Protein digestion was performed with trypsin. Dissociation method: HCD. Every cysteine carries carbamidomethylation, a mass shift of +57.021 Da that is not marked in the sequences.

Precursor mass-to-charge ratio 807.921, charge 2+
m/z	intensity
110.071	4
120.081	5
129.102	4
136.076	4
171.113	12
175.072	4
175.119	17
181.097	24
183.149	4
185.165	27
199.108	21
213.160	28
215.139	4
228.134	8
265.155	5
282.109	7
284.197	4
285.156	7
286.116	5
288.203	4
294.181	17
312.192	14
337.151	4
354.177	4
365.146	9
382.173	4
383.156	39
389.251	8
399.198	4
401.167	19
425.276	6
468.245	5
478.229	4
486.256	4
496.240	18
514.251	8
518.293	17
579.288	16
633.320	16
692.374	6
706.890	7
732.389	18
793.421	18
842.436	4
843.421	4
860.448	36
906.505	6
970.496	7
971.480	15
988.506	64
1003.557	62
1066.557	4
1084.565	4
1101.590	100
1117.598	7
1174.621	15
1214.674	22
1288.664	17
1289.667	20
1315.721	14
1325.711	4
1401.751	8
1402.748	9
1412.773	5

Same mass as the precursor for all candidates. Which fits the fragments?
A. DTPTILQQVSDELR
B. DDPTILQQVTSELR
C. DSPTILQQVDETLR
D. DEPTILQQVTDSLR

Option C. b and y ions matched in the spectrum: 2 for A, 2 for B, 15 for C and 2 for D.

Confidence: 99%
Matched peaks:
y1: 175.12
y2: 288.20
y3: 389.25
y4: 518.29
y5: 633.32
y6: 732.39
y7: 860.45
y8: 988.51
y9: 1101.59
y10: 1214.67
y11: 1315.72
y12: 1412.77
y12++: 706.89
b4: 401.17
b5: 514.25
y7-H2O: 842.44
y7-NH3: 843.42
y8-H2O: 970.50
y8-NH3: 971.48
y9-NH3: 1084.57
b3-H2O: 282.11
b4-H2O: 383.16
b5-H2O: 496.24
a2: 175.07
a5: 486.26
internal-PT-CO: 171.11
internal-PT-H2O: 181.10
internal-PT: 199.11
internal-TI: 215.14
internal-QV: 228.13
internal-PTI-H2O: 294.18
internal-PTI: 312.19
internal-PTIL: 425.28